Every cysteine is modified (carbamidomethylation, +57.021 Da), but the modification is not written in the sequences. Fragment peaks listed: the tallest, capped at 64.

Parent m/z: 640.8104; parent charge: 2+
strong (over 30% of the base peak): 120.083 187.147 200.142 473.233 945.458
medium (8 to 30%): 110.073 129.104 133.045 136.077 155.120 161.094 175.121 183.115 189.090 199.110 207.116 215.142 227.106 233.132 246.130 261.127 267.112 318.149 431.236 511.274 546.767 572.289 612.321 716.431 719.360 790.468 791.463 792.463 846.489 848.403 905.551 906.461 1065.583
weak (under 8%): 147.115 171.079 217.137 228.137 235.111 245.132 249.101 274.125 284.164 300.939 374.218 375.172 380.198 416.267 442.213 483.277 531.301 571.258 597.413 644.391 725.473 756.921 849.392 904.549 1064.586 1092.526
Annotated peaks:
imm. F 120.083
y7 945.458
y7²⁺ 473.233
y5 719.360
y6 848.403
b3-H2O 318.149
imm. Y 136.077
b2 189.090
y4 572.289
y1 175.121
y8²⁺ 546.767
a2 161.094
y8 1092.526
b2-H2O 171.079
Possible sequences:
1. TSFPEFSFYR, 0.99
PTMs: none | Chemical formula: C62H81N13O17 | Calculated monoisotopic mass: 1279.5873 Da | Intensity explained: 39% | Bond coverage: 6 of 9 | Protein: Cof-type HAD-IIB family hydrolase (RAK27_00680, A0AAW9JXT6) | Location: 161-170 | Neutral mass: 1279.606 Da | Order not fixed by the main ion series: T1-S2, S7-Y9

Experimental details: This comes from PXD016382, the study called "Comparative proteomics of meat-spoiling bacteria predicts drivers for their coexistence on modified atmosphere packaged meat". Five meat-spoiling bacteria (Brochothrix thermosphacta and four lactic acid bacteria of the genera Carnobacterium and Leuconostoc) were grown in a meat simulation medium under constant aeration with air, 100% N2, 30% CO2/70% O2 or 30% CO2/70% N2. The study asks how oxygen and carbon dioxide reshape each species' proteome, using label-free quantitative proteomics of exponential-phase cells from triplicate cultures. Recorded for this sample: material: bacterial cells; medium: meat simulation medium; time: exponential growth phase. Digestion was done with trypsin. The peptide ions were fragmented by HCD; the mass spectrometer was Q Exactive HF-X.